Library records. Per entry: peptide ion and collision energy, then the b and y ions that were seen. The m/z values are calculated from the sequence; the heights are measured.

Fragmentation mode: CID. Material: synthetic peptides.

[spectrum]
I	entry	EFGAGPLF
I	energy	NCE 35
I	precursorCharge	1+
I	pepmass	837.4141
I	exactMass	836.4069
#mz	Relative	label
708.372	0.037	y(7)
672.335	1.000	b(7)
561.303	0.792	y(6)
559.251	0.061	b(6)
504.282	0.232	y(5)
462.198	0.085	b(5)
433.245	0.573	y(4)
376.223	0.598	y(3)
279.170	0.024	y(2)

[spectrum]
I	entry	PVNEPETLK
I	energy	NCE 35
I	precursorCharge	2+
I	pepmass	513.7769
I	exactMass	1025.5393
#mz	Relative	label
929.494	0.110	y(8)
880.441	0.040	b(8)
830.425	1.000	y(7)
767.357	0.020	b(7)
716.383	0.120	y(6)
666.309	0.040	b(6)
587.340	0.350	y(5)
490.287	0.030	y(4)
465.251	0.030	y(8)^2
440.214	0.150	b(4)
361.245	0.050	y(3)
311.171	0.060	b(3)
260.197	0.010	y(2)
197.128	0.160	b(2)

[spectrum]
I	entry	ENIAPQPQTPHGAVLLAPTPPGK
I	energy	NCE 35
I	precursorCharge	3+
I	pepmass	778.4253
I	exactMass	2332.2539
#mz	Relative	label
1045.591	0.030	y(21)^2
989.049	0.200	y(20)^2
953.531	1.000	y(19)^2
917.994	0.020	b(18)^2
869.468	0.010	b(17)^2
840.975	0.280	y(17)^2
728.420	0.030	y(15)^2
677.896	0.020	y(14)^2
667.377	0.020	y(7)
653.325	0.020	b(6)
635.812	0.010	b(12)^2
596.340	0.020	y(6)
428.214	0.050	b(4)
357.177	0.030	b(3)

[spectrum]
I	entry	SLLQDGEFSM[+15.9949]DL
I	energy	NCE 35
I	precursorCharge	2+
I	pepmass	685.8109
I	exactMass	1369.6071
#mz	Relative	label
1239.520	0.140	b(11)
1170.498	0.020	y(10)
1124.493	0.300	b(10)
1057.414	0.230	y(9)
977.457	0.070	b(9)
929.356	0.360	y(8)
890.425	0.410	b(8)
814.329	0.130	y(7)
757.307	0.060	y(6)
743.357	0.810	b(7)
628.265	1.000	y(5)
614.314	0.060	b(6)
557.293	0.330	b(5)
481.196	0.480	y(4)
442.266	0.190	b(4)
394.164	0.080	y(3)
314.207	0.180	b(3)
247.129	0.090	y(2)
201.123	0.040	b(2)

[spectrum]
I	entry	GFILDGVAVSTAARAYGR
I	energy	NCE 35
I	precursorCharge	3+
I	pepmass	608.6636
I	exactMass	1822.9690
#mz	Relative	label
959.520	0.010	b(10)
872.488	0.020	b(9)
825.436	0.010	b(17)^2
810.447	0.500	y(16)^2
796.925	0.030	b(16)^2
773.419	0.040	b(8)
753.905	1.000	y(15)^2
715.394	0.030	b(15)^2
702.382	0.060	b(7)
697.363	0.730	y(14)^2
693.379	0.010	y(6)
639.849	0.190	y(13)^2
603.314	0.020	b(6)
561.804	0.200	y(11)^2
546.292	0.070	b(5)
526.286	0.110	y(10)^2
476.752	0.070	y(9)^2
466.241	0.010	y(4)
433.236	0.070	y(8)^2
431.265	0.080	b(4)
382.712	0.020	y(7)^2
318.181	0.140	b(3)
205.097	0.040	b(2)